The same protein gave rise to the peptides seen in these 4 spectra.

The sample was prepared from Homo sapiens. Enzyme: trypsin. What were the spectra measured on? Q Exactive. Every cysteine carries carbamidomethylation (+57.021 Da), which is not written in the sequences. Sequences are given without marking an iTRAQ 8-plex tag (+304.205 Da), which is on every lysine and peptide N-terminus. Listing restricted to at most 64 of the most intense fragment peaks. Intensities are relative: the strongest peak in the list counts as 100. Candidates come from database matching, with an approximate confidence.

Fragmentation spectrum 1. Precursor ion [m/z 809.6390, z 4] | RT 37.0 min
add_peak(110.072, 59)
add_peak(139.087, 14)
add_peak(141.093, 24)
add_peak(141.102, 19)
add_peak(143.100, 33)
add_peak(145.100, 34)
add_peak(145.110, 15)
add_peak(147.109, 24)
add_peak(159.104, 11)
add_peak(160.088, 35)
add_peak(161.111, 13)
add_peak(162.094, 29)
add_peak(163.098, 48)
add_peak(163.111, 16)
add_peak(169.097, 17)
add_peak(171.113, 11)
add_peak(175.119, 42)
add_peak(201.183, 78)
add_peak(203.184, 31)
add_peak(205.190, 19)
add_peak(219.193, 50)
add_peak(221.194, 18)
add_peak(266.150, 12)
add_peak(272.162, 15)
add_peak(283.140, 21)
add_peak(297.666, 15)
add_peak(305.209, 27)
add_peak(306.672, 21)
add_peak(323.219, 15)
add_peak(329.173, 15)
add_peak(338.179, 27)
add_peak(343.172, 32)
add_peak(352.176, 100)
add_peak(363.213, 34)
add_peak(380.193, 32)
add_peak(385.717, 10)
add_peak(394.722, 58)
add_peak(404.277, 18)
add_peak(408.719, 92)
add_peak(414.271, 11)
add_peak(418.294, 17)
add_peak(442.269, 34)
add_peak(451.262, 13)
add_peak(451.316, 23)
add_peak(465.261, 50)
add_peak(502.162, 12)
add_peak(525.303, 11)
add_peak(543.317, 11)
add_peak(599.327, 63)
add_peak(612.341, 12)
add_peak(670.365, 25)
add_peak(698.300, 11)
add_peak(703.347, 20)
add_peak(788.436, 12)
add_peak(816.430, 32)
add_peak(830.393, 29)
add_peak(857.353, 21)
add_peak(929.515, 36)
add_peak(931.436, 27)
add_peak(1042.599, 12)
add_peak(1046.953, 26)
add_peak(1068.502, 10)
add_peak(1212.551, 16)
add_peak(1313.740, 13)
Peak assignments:
m/z 110.072: H immonium
m/z 141.102: int(PA-CO)
m/z 169.097: int(PA)
m/z 175.119: y1
m/z 266.150: int(PPA)
m/z 272.162: b2 2+
m/z 283.140: int(PAN)
m/z 305.209: cleaved tag
m/z 343.172: b3-H2O 2+
m/z 352.176: b3 2+
m/z 380.193: int(PPAN)
m/z 408.719: b4 2+
m/z 414.271: a1
m/z 442.269: b1
m/z 465.261: b5 2+
m/z 502.162: int(PCED)
m/z 525.303: b2-H2O
m/z 543.317: b2
m/z 599.327: y6
m/z 670.365: y7
m/z 698.300: y20 3+
m/z 703.347: b3
m/z 788.436: a4
m/z 816.430: b4
m/z 830.393: y8
m/z 857.353: y16 2+
m/z 929.515: b5
m/z 931.436: y9
m/z 1042.599: b6
m/z 1046.953: y20 2+
m/z 1068.502: y10
m/z 1212.551: y12
Top candidate: HTCILITPPANPCEDGSHTCAPAGQAR
How sure: 0.99
Could also be: none

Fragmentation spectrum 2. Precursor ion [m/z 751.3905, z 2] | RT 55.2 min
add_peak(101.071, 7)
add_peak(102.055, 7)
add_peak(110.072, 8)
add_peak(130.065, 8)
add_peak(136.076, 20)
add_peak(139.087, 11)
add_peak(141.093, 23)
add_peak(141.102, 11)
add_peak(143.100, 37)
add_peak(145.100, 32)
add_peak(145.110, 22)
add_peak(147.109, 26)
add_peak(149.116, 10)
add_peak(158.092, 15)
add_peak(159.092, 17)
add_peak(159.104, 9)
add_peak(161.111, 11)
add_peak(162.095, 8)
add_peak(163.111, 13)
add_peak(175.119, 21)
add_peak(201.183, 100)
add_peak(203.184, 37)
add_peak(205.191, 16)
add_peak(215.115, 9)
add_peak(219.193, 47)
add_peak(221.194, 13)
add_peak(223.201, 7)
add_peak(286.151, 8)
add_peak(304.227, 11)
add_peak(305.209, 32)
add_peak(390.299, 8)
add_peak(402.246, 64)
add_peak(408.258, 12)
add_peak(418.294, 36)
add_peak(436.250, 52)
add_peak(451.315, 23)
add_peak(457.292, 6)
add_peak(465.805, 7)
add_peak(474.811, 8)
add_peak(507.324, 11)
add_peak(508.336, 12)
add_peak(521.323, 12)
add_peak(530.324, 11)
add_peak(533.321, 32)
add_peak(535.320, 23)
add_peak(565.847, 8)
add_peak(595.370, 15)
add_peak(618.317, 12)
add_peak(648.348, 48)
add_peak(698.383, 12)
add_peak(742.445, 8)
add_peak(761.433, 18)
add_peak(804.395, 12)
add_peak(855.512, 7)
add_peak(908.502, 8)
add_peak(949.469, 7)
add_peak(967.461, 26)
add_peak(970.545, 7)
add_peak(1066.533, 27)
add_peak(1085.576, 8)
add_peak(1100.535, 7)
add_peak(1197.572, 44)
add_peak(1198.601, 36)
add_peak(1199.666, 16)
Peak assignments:
m/z 136.076: Y immonium
m/z 158.092: y1-NH3
m/z 159.092: W immonium
m/z 175.119: y1
m/z 215.115: y2-NH3
m/z 286.151: y3-NH3
m/z 305.209: cleaved tag
m/z 402.246: y4
m/z 408.258: a1
m/z 436.250: b1
m/z 507.324: a2
m/z 535.320: b2
m/z 618.317: y6
m/z 698.383: b3
m/z 804.395: y7
m/z 967.461: y8
m/z 1066.533: y9
m/z 1100.535: b6
Top candidate: MVYWTDVAGR
How sure: 0.99
Could also be: none
Likely co-fragmented peptide: IDDLFSGK (2+, m/z 751.94): y1 451.315, y2 508.336, b2 533.321, y3 595.370, b3 648.348, b4 761.433, b5 908.502, y6 970.545, y7 1085.576

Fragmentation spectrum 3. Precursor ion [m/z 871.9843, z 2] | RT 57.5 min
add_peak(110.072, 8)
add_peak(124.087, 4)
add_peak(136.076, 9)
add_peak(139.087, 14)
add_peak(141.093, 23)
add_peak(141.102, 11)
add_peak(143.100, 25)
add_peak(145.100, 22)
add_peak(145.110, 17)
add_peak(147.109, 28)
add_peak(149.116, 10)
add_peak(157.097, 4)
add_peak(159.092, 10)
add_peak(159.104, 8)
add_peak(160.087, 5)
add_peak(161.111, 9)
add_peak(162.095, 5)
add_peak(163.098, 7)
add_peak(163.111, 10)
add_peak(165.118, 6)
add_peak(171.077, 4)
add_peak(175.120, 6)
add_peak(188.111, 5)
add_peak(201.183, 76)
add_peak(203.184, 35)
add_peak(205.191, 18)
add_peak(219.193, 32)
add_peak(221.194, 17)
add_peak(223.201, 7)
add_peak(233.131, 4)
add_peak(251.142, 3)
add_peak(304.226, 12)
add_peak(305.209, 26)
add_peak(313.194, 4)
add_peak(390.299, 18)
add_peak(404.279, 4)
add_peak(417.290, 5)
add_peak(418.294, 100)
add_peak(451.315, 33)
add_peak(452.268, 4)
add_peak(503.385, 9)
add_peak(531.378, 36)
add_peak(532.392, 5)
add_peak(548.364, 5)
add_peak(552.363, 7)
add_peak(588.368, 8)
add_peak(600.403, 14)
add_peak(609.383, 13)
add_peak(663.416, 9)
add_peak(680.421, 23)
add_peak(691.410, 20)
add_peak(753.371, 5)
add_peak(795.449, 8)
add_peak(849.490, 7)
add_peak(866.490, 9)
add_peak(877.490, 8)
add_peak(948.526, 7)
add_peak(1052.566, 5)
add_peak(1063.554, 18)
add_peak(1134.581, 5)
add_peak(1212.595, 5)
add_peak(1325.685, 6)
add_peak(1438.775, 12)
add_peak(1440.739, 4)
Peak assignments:
m/z 159.092: W immonium
m/z 390.299: a1
m/z 418.294: b1
m/z 451.315: y1
m/z 503.385: a2
m/z 531.378: b2
m/z 552.363: y2
m/z 609.383: y3
m/z 663.416: a3
m/z 680.421: y4
m/z 691.410: b3
m/z 795.449: y5
m/z 849.490: a4
m/z 866.490: y6
m/z 877.490: b4
m/z 948.526: b5
m/z 1052.566: y7
m/z 1063.554: b6
m/z 1134.581: b7
m/z 1212.595: y8
m/z 1325.685: y9
Top candidate: LLCWADAGTK
How sure: 0.99
Could also be: none

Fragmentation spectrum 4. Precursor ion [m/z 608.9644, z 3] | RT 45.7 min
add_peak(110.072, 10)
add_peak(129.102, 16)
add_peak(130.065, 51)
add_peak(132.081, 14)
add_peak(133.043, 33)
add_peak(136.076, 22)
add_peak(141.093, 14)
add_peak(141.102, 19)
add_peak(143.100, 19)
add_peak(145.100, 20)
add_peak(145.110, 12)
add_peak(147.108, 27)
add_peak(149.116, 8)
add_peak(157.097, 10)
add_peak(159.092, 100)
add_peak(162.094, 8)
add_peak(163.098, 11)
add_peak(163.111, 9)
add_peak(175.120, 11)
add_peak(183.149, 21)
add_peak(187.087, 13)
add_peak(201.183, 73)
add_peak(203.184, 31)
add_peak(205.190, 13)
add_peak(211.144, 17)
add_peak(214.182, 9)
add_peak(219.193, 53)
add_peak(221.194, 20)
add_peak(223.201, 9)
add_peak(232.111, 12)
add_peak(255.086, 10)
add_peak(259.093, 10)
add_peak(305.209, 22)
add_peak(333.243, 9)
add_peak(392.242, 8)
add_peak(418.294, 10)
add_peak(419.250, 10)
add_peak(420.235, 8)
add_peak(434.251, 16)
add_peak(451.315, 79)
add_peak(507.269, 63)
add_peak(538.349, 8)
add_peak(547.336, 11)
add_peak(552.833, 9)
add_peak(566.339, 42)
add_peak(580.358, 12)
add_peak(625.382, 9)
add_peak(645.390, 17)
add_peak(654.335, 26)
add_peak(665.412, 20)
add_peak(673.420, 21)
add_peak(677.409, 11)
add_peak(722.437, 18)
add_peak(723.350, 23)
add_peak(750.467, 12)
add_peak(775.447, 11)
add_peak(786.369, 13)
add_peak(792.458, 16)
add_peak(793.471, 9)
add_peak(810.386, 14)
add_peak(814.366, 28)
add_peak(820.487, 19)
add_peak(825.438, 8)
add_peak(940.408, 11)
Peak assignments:
m/z 133.043: C(cam) immonium
m/z 159.092: W immonium
m/z 305.209: cleaved tag
m/z 392.242: b1
m/z 451.315: y1
m/z 507.269: b2
m/z 566.339: y2
m/z 654.335: b3
m/z 665.412: y3
m/z 786.369: a4
m/z 814.366: b4
m/z 825.438: y4
Top candidate: SDFCWCVDK
How sure: 0.99
Could also be: none

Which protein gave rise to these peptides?
Nidogen-2 (NID2, Q14112).

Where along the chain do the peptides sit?
HTCILITPPANPCEDGSHTCAPAGQAR (840-866), SDFCWCVDK (1058-1066), MVYWTDVAGR (1155-1164), LLCWADAGTK (1287-1296).

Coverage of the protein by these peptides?
4% of the sequence (56 out of 1375 residues).